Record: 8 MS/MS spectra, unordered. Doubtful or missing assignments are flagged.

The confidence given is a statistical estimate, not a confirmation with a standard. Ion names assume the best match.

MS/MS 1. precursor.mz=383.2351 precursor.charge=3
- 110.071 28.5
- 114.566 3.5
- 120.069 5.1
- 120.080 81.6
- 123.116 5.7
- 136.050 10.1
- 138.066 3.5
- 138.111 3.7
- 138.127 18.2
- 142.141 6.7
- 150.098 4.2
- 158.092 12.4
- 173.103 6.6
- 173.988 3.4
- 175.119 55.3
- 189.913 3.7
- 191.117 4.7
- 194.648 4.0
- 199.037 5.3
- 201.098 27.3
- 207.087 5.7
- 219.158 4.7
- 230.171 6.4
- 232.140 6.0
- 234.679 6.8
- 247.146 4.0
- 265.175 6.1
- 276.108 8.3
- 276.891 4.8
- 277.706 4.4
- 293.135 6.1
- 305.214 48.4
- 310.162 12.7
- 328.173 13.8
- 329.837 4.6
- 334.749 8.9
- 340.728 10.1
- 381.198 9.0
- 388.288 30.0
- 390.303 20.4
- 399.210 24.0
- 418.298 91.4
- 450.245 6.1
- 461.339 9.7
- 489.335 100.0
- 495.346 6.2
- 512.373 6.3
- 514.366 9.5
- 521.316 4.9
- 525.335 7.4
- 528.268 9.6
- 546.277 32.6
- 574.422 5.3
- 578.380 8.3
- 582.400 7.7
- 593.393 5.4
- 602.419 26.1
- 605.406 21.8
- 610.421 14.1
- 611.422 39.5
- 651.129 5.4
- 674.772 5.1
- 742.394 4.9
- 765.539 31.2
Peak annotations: 489.335: b2, 418.298: b1, 120.080: immonium F, 175.119: y1, 305.214: intact tag, 546.277: y4, 110.071: immonium H, 602.419: b3, 399.210: y3, 390.303: a1, 328.173: y2, 310.162: y2-H2O, 158.092: y1-NH3, 461.339: a2, 528.268: y4-H2O, 381.198: y3-H2O, 574.422: a3
Rank 1: [TMTpro]-LALFAH[Oxidation]R (75%) / other (25%)

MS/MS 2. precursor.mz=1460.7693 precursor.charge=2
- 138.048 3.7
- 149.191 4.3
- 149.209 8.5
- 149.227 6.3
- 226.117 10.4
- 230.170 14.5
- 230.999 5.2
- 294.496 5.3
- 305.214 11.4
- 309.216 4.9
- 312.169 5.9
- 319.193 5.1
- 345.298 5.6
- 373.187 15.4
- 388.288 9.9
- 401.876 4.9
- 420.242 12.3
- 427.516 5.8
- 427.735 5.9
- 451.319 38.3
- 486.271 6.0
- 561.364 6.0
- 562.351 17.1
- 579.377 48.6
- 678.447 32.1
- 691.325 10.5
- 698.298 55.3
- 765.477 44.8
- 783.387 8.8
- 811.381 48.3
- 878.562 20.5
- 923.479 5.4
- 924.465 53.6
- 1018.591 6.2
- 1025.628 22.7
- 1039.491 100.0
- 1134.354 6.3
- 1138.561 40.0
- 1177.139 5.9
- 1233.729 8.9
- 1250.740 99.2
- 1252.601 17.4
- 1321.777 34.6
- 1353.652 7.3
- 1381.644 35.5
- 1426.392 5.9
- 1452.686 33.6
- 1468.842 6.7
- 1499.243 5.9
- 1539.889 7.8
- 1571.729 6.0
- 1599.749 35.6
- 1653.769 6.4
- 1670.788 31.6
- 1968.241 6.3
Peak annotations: 1039.491: b6, 1250.740: y8, 698.298: b3, 924.465: b5, 579.377: y2, 811.381: b4, 765.477: y4, 1138.561: b7, 451.319: y1, 1599.749: b11, 1381.644: b9, 1321.777: y9, 1452.686: b10, 678.447: y3, 1670.788: b12, 1025.628: y6, 878.562: y5, 1252.601: b8, 562.351: y2-NH3, 373.187: internal-PQF, 420.242: b1, 305.214: intact tag, 226.117: internal-PQ, 783.387: a4, 1539.889: y11, 1353.652: a9, 1468.842: y10, 1653.769: b12-NH3, 486.271: internal-PQFL, 561.364: y2-H2O
Rank 1: [TMTpro]-DM[Dioxidation]DLIDVNEAFAPQFLSVQK[TMTpro] (90%)
Modifications: a TMTpro tag on the N-terminus, dioxidation on M2 and a TMTpro tag on K20
Calculated mass: 2919.5185 Da
Cleavages seen: 17 of 19
Species: Mus musculus

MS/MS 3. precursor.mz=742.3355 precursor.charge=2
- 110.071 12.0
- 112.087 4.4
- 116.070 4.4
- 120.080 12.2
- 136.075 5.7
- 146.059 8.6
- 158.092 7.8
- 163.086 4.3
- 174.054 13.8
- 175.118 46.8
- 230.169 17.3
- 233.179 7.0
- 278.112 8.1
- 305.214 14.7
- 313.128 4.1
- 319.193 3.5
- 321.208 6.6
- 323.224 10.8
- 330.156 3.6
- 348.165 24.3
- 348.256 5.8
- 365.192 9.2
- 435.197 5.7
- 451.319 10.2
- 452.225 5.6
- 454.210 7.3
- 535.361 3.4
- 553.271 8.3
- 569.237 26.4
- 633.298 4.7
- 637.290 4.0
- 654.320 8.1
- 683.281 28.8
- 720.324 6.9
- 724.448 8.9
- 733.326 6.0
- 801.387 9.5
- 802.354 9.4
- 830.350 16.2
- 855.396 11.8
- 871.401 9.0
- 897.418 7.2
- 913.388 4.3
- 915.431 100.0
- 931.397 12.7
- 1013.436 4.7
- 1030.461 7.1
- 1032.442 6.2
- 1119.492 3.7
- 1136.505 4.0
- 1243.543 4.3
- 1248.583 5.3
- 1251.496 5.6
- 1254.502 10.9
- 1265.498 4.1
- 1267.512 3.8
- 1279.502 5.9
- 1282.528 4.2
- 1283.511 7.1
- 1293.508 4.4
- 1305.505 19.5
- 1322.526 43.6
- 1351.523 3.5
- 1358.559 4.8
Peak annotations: 915.431: y7, 175.118: y1, 683.281: b3, 569.237: b2, 348.165: y2-NH3, 830.350: b4, 305.214: intact tag, 931.397: b5, 120.080: immonium F, 801.387: y6, 802.354: a4, 365.192: y2, 553.271: y4, 278.112: internal-SW[+3.9949], 654.320: y5, 158.092: y1-NH3, 454.210: b1, 897.418: y7-H2O, 1030.461: y8, 1032.442: b6, 733.326: precursor-H2O^2+, 435.197: y3-NH3, 452.225: y3, 1013.436: y8-NH3, 112.087: immonium R-NH3, 913.388: b5-H2O, 637.290: y5-NH3
Rank 1: [+304.2071]-C[+45.9877]DNFTTSW[+3.9949]R (40%) / other (60%)

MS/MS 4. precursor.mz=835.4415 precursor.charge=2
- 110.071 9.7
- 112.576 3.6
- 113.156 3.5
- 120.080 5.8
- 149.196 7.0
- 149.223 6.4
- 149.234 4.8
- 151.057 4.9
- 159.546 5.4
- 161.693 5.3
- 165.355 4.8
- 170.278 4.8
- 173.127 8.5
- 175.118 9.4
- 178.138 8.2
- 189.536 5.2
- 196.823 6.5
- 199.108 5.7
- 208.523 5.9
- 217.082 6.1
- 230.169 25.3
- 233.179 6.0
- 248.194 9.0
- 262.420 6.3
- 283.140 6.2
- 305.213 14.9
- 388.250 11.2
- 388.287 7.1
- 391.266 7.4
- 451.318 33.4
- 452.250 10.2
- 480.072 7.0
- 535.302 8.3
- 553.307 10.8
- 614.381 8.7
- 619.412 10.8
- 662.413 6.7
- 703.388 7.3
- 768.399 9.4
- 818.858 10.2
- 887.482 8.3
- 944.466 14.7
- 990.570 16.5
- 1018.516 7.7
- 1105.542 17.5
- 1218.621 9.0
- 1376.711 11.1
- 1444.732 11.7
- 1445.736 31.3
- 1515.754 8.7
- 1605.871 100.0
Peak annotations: 451.318: y1, 1105.542: y6, 305.213: intact tag, 944.466: y4-NH3, 452.250: b1, 1218.621: y7, 614.381: y2, 1018.516: y5
Rank 1: [TMTpro]-M[Oxidation]LSGW[Dioxidation]EYK[TMTpro] (85%) / other (15%)
Modifications: a TMTpro tag on the N-terminus, oxidation on M1, dioxidation on W5 and a TMTpro tag on K8
Calculated mass: 1668.8678 Da
Cleavages seen: 5 of 7
Species: Mus musculus

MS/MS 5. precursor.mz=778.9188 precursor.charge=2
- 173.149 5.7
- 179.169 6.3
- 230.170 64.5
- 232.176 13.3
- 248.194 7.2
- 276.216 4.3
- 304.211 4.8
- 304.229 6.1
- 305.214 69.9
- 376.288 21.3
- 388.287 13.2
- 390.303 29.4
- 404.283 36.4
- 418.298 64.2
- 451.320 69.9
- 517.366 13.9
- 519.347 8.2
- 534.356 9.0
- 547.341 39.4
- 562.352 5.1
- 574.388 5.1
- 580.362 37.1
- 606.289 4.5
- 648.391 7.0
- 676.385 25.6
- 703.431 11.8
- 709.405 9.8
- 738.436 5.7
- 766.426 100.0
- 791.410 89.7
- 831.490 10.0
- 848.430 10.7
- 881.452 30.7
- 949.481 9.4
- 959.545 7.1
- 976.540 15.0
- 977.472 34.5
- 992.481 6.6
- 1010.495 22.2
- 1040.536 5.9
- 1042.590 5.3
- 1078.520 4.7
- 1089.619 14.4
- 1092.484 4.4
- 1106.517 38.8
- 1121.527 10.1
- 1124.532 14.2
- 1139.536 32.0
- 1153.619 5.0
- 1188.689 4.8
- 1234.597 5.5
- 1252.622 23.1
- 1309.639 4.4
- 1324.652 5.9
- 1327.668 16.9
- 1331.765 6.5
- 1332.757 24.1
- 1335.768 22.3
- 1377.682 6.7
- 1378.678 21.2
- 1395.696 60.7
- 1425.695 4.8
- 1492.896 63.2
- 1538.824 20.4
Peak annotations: 766.426: y4, 791.410: b4, 305.214: intact tag, 451.320: y1, 418.298: b1, 547.341: b2, 1106.517: b7, 580.362: y2, 977.472: b6, 1139.536: y7, 881.452: y5, 390.303: a1, 676.385: b3, 1010.495: y6, 848.430: b5, 1121.527: y7-H2O, 709.405: y3, 949.481: a6, 519.347: a2, 648.391: a3, 992.481: y6-H2O, 562.352: y2-H2O, 1078.520: a7
Rank 1: [TMTpro]-LEEDGEEK[TMTpro] (99%)
Modifications: a TMTpro tag on the N-terminus and a TMTpro tag on K8
Calculated mass: 1555.8227 Da
Cleavages seen: 7 of 7
Species: Mus musculus

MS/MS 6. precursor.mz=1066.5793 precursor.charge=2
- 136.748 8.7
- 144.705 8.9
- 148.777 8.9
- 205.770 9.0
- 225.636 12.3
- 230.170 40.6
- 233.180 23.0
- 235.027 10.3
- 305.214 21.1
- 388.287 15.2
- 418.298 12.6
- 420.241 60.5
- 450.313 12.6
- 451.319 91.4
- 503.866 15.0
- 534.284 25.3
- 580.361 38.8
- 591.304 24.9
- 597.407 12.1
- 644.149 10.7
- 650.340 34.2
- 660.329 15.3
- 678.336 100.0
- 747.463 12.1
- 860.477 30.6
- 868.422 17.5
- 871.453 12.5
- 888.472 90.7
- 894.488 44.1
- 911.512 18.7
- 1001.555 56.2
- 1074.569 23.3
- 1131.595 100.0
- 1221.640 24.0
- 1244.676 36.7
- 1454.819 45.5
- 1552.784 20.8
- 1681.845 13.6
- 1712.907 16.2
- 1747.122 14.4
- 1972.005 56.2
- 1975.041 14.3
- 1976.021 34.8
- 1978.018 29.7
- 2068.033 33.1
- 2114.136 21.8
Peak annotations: 678.336: b4, 1131.595: y6, 451.319: y1, 888.472: b6, 420.241: b1, 1001.555: b7, 1454.819: y9, 894.488: y4-NH3, 580.361: y2, 1244.676: y7, 650.340: a4, 860.477: a6, 534.284: b2, 591.304: b3, 1221.640: b9, 1074.569: y5, 305.214: intact tag, 1552.784: b11, 911.512: y4, 1712.907: y12, 660.329: b4-H2O, 1681.845: b12, 871.453: b6-NH3
Rank 1: [TMTpro]-DNGSPILGYW[Dioxidation]LEK[TMTpro] (90%)
Modifications: a TMTpro tag on the N-terminus, dioxidation on W10 and a TMTpro tag on K13
Calculated mass: 2131.1447 Da
Cleavages seen: 10 of 12
Species: Mus musculus

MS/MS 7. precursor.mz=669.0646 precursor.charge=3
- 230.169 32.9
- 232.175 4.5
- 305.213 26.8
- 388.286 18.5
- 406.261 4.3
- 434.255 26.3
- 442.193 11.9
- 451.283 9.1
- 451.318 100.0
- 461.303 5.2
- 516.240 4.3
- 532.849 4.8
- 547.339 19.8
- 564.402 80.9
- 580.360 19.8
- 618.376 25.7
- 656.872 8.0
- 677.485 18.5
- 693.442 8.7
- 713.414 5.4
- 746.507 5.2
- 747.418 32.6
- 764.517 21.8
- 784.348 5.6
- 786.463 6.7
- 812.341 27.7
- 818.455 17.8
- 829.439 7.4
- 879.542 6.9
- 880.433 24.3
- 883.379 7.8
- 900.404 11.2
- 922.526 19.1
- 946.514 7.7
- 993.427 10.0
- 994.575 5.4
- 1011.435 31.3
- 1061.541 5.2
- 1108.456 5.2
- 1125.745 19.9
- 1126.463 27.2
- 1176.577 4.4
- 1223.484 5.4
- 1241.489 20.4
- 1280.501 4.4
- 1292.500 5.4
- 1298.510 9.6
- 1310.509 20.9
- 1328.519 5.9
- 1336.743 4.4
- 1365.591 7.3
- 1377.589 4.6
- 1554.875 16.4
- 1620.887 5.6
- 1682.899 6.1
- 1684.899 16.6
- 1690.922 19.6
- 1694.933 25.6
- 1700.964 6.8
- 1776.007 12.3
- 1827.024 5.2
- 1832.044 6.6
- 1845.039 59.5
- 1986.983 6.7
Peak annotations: 451.318: y1, 305.213: intact tag, 434.255: b1, 880.433: b4, 1125.745: y4, 580.360: y2, 693.442: y3, 656.872: b5^2+, 786.463: y7^2+, 713.414: b6^2+, 406.261: a1
Rank 1: [TMTpro]-EW[Dioxidation]LDK[TMTpro]IEK[TMTpro] (85%) / other (15%)
Modifications: a TMTpro tag on the N-terminus, dioxidation on W2, a TMTpro tag on K5 and a TMTpro tag on K8
Calculated mass: 2004.1713 Da
Cleavages seen: 5 of 7
Species: Mus musculus

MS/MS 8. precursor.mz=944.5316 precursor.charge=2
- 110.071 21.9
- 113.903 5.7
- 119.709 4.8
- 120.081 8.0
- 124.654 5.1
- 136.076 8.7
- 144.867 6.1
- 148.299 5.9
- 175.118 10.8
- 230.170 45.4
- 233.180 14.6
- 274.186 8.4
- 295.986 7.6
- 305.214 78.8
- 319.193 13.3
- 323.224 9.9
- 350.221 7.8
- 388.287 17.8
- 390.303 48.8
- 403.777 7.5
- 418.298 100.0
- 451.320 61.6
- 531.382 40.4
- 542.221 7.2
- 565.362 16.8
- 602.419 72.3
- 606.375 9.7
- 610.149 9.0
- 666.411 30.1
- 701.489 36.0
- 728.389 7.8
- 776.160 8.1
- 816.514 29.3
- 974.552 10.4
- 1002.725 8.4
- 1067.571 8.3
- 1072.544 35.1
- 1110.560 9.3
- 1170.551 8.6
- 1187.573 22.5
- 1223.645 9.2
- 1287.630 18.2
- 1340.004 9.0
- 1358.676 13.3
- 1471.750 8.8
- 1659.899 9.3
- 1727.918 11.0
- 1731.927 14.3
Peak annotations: 418.298: b1, 305.214: intact tag, 602.419: b3, 451.320: y1, 390.303: a1, 531.382: b2, 701.489: b4, 1072.544: y7, 666.411: y3, 816.514: b5, 1187.573: y8, 565.362: y2, 1170.551: y8-NH3
Rank 1: [+304.2071]-ILAVN[+0.9840]GC[+45.9877]SITNK[+304.2071] (75%) / other (25%)

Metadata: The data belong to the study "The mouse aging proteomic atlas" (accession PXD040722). The material is from Mus musculus. Enzyme used for proteolysis: trypsin. Measured on Orbitrap Fusion Lumos.